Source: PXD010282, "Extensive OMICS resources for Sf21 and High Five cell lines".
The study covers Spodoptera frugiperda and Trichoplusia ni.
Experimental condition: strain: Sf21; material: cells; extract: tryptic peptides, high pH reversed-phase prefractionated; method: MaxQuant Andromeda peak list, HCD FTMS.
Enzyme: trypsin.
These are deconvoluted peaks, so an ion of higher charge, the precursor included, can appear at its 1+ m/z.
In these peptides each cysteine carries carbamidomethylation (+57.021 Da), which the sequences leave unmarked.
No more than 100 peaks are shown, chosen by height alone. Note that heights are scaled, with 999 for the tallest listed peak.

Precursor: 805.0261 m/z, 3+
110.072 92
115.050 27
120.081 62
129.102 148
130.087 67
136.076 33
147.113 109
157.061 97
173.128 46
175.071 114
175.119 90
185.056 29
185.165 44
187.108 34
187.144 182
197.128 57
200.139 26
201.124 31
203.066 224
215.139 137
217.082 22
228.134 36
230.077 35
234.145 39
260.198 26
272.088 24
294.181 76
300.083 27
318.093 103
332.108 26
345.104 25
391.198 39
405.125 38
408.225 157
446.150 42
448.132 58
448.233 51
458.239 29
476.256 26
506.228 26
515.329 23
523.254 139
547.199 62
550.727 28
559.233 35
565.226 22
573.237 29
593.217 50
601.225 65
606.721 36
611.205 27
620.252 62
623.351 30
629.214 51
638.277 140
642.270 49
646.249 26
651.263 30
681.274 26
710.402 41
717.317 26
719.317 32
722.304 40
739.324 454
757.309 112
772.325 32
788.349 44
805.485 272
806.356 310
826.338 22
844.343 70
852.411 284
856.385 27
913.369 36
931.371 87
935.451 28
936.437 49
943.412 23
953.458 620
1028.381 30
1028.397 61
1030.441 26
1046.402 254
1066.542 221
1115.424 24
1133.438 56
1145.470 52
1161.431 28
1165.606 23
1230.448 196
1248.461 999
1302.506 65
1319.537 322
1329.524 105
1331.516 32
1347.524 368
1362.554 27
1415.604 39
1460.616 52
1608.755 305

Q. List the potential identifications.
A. SDDSSHKSSDSDVITLTDDNFK [99%]

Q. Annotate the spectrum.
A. 110.072 -> immonium H | 120.081 -> immonium F | 129.102 -> y1-H2O | 130.087 -> y1-NH3 | 147.113 -> y1 | 175.071 -> a2 | 185.056 -> b2-H2O | 187.144 -> internal IT-CO | 197.128 -> internal IT-H2O | 203.066 -> b2 | 215.139 -> internal IT | 217.082 -> internal TD | 230.077 -> internal DN | 294.181 -> y2 | 300.083 -> b3-H2O | 318.093 -> b3 | 332.108 -> internal TDD | 345.104 -> internal DDN | 391.198 -> y3-NH3 | 405.125 -> b4 | 408.225 -> y3 | 446.150 -> internal TDDN | 506.228 -> y4-NH3 | 523.254 -> y4 | 601.225 -> a6 | 611.205 -> b6-H2O | 629.214 -> b6 | 638.277 -> y5 | 722.304 -> y6-NH3 | 739.324 -> y6 | 757.309 -> b7 | 772.325 -> b15-H2O²⁺ | 826.338 -> b8-H2O | 844.343 -> b8 | 852.411 -> y7 | 913.369 -> b9-H2O | 931.371 -> b9 | 935.451 -> y8-H2O | 936.437 -> y8-NH3 | 953.458 -> y8 | 1028.397 -> b10-H2O | 1046.402 -> b10 | 1066.542 -> y9 | 1115.424 -> b11-H2O | 1133.438 -> b11 | 1165.606 -> y10 | 1230.448 -> b12-H2O | 1248.461 -> b12 | 1319.537 -> a13 | 1329.524 -> b13-H2O | 1347.524 -> b13 | 1460.616 -> b14

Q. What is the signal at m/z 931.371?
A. The peak at m/z 931.371 is assigned to b9, which represents the first 9 residues (SDDSSHKSS), charge 1+.